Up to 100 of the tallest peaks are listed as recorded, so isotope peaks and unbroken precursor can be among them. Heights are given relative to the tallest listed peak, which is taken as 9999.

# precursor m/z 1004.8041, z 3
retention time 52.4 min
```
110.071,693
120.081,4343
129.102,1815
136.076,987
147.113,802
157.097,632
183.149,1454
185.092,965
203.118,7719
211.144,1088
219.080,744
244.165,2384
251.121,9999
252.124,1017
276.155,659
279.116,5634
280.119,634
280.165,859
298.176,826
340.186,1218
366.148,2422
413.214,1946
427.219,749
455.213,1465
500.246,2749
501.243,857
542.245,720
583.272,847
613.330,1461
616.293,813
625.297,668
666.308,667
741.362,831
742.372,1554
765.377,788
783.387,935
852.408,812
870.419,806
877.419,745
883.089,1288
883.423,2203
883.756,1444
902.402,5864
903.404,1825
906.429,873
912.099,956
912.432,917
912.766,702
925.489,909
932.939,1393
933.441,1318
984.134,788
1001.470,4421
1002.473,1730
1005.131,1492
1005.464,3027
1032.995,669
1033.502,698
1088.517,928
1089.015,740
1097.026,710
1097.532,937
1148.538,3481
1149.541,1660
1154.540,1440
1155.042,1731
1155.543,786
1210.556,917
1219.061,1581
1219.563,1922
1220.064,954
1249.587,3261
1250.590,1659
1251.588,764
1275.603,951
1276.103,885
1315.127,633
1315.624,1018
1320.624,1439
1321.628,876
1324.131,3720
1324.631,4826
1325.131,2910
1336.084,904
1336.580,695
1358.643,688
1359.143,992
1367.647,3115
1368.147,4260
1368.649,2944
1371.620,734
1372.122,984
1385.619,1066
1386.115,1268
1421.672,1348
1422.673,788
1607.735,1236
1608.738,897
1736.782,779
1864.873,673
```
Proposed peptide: FMSPLEDQTVKEGETATFVC(cam)ELSHEK
Match confidence: high
Elemental formula: C130H202N32O46S2
Share of listed intensity explained: 80%
Cleavages seen: 22 of 25
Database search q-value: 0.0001
From protein: Titin (TTN, Q8WZ42)
Precursor neutral mass: 3011.390 Da
Order taken from the database: F1-M2, T9-V10, G13-E14
Peaks accounted for:
  110.071 H immonium
  120.081 F immonium
  129.102 y1-H2O
  147.113 y1
  157.097 int SP-CO
  183.149 int PL-CO
  185.092 int SP
  211.144 int PL
  219.080 int MS
  251.121 a2
  252.124 a2+i
  276.155 y2
  279.116 b2
  280.119 b2+i
  280.165 int SPL-H2O
  298.176 int SPL
  340.186 int PLE
  366.148 b3
  413.214 y3
  427.219 int SPLE
  455.213 int PLED
  500.246 y4
  583.272 int PLEDQ
  613.330 y5
  616.293 y10-H2O²⁺
  625.297 y10²⁺
  742.372 y6
  883.089 y23³⁺
  883.423 y23³⁺+i
  883.756 y23³⁺+2i
  902.402 y7
  903.404 y7+i
  912.099 y24³⁺
  912.432 y24³⁺+i
  912.766 y24³⁺+2i
  932.939 b17²⁺
  933.441 b17²⁺+i
  1001.470 y8
  1002.473 y8+i
  1032.995 y18²⁺
  1033.502 y18²⁺+i
  1088.517 y19-NH3²⁺
  1089.015 y19-NH3²⁺+i
  1097.026 y19²⁺
  1097.532 y19²⁺+i
  1148.538 b10
  1149.541 b10+i
  1154.540 y20²⁺
  1155.042 y20²⁺+i
  1155.543 y20²⁺+2i
  1219.061 y21²⁺
  1219.563 y21²⁺+i
  1220.064 y21²⁺+2i
  1249.587 y10
  1250.590 y10+i
  1251.588 y10+2i
  1275.603 y22²⁺
  1276.103 y22²⁺+i
  1315.127 y23-H2O²⁺
  1315.624 y23-H2O²⁺+i
  1320.624 y11
  1321.628 y11+i
  1324.131 y23²⁺
  1324.631 y23²⁺+i
  1325.131 y23²⁺+2i
  1358.643 y24-H2O²⁺
  1359.143 y24-H2O²⁺+i
  1367.647 y24²⁺
  1368.147 y24²⁺+i
  1368.649 y24²⁺+2i
  1421.672 y12
  1422.673 y12+i
  1607.735 y14
  1608.738 y14+i
  1736.782 y15
  1864.873 b17

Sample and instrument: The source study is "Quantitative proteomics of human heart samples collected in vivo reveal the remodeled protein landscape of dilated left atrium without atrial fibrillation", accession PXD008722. This one is from Homo sapiens. The protease used was trypsin. Mass spectrometer Q Exactive, fragmentation HCD.